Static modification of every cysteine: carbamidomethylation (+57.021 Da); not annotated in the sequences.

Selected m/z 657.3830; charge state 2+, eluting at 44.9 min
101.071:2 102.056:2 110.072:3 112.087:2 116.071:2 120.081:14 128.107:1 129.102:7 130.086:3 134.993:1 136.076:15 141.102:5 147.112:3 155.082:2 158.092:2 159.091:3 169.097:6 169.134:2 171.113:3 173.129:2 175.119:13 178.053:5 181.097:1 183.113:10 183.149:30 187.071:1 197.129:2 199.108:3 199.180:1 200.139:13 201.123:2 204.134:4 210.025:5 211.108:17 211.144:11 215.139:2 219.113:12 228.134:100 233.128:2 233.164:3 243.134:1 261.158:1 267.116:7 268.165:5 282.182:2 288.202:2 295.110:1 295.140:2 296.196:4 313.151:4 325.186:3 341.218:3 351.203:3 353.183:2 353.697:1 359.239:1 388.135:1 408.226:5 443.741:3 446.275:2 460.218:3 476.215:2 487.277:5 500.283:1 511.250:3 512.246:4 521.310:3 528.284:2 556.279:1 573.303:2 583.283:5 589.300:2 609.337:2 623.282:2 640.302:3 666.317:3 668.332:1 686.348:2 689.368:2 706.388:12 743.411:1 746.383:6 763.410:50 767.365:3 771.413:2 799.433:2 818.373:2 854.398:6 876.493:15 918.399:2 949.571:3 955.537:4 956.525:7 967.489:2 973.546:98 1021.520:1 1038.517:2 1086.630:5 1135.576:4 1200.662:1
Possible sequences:
* INIPIGPYSALR [99%]
Mods: none
Calculated monoisotopic mass: 1312.7503 Da
Error: +0.9 ppm
Bonds covered: 11 of 11
Species: Homo sapiens
Stretches of unproven order: none
Peak labels: 175.119 y1 +R, 288.202 y2 +L, 359.239 y3 +A, 446.275 y4 +S, 609.337 y5 +Y, 706.388 y6 +P, 353.697 y6(2+), 763.410 y7 +G, 876.493 y8 +I, 973.546 y9 +P, 487.277 y9(2+), 1086.630 y10 +I, 1200.662 y11 +N, 228.134 b2 +IN, 341.218 b3 +I, 158.092 y1-NH3, 689.368 y6-NH3, 746.383 y7-NH3, 956.525 y9-NH3, 211.108 b2-NH3, 200.139 a2, 155.082 internal GP, 171.113 internal IG, 183.149 internal IP-CO, 211.144 internal IP, 268.165 internal PIG, 325.186 internal NIP, 528.284 internal PIGPY, 112.087 imm. R-NH3, 136.076 imm. Y

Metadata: Species: Homo sapiens. Proteolysis: trypsin. Fragmentation by HCD.